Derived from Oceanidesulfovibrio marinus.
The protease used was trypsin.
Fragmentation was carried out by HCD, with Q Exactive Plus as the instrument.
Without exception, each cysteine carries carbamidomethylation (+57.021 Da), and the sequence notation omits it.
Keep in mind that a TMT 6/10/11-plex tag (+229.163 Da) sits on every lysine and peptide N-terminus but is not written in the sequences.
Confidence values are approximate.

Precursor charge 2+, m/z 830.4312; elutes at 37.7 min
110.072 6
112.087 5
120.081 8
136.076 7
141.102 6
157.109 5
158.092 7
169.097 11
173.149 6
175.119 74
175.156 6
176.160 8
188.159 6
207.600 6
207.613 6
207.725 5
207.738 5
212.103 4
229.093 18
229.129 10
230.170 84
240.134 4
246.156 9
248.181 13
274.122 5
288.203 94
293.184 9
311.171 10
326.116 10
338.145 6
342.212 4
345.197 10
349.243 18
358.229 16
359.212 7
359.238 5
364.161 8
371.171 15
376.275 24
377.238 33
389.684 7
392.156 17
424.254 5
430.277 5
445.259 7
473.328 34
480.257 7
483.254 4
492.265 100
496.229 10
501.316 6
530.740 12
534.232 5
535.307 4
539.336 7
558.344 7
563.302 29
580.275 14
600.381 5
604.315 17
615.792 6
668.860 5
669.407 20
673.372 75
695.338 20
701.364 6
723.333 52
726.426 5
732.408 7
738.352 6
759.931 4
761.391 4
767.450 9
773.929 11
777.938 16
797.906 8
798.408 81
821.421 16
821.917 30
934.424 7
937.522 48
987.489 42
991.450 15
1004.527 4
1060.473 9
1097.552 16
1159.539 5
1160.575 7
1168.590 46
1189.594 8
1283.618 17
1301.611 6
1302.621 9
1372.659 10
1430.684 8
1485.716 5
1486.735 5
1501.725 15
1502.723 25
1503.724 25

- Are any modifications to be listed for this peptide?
  None.

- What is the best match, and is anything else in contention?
  - QSLDPENFPDIR | near certain, 99%

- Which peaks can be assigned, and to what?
  288.203 (y2); 230.170 (cleaved tag); 673.372 (b4); 175.119 (y1); 987.489 (y8); 821.917 (p-NH3++); 821.421 (p-H2O++); 358.229 (b1); 1372.659 (b10); 1302.621 (y11); 120.081 (Imm-F); 445.259 (b2); 558.344 (b3); 158.092 (y1-NH3); 1160.575 (b8); 112.087 (Imm-R-NH3); 157.109 (y1-H2O); 761.391 (y6); 483.254 (y4-NH3)